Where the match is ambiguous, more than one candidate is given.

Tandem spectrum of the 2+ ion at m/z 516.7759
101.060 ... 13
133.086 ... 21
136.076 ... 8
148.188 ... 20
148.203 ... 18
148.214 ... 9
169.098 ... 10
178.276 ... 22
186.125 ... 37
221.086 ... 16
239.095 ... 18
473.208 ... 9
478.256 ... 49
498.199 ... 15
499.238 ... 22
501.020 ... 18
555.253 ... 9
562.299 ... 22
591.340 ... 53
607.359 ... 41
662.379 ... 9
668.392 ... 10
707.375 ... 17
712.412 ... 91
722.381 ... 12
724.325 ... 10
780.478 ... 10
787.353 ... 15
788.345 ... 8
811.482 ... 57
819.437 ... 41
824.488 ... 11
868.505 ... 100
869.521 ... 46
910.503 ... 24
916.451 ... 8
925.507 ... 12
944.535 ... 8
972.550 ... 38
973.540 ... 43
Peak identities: 607.36 (y5), 722.38 (y6), 819.44 (y7), 478.26 (z4), 591.34 (z5), 712.41 (c6), 811.48 (c7), 868.51 (c8), 707.38 (z6+H), 186.13 (a2), 136.08 (imm Y)
Best hit: NVPDIRVGY - 0.99
Modifications: none; Chemical formula: C46H73N13O14; Precursor mass error: -2.7 ppm; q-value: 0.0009; Protein match: AMP deaminase 2 (AMPD2, Q01433); Residues: 780-788

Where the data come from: The sample derives from Homo sapiens. Enzyme: none (no digestion step). Spectra from Orbitrap Fusion Lumos, fragmentation method EThcD.